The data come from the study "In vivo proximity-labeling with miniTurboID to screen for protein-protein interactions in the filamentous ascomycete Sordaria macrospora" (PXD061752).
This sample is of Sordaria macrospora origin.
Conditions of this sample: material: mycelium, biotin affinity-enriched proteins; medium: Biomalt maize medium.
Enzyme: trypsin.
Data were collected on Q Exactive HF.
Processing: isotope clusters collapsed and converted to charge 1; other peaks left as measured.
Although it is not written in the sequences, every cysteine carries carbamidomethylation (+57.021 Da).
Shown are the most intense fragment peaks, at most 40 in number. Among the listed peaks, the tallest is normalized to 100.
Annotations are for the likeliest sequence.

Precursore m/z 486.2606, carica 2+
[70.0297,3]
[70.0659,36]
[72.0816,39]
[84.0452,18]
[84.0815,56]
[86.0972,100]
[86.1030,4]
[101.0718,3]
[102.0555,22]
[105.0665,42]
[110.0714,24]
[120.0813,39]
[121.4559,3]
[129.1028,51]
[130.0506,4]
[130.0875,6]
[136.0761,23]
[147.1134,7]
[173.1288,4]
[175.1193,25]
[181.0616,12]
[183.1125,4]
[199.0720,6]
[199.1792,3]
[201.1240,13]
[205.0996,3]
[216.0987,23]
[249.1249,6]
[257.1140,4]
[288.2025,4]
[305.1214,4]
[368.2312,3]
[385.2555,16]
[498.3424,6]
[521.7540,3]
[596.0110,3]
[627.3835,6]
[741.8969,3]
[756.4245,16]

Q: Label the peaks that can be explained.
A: 175.1193 = y1 +R, 288.2025 = y2 +L, 385.2555 = y3 +P, 498.3424 = y4 +L, 627.3835 = y5 +E, 756.4245 = y6 +E, 216.0987 = b2 +SQ, 368.2312 = y3-NH3, 199.0720 = b2-NH3, 70.0659 = immonium P, 84.0452 = immonium E-H2O, 86.0972 = immonium L/I, 101.0718 = immonium Q, 102.0555 = immonium E

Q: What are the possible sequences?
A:
1. SQEELPLR: fairly high

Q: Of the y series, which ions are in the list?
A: y1, y2, y3, y4, y5 and y6.

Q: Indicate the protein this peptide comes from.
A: Exocyst complex component Sec3 PIP2-binding N-terminal domain-containing protein (SMACR_00690, A0A8S8ZXZ4), residues 321 to 328 (other genes whose proteins hold it: 1).

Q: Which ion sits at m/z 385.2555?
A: The ion observed at m/z 385.2555 is y3. It represents the last 3 residues (PLR), charge 1+.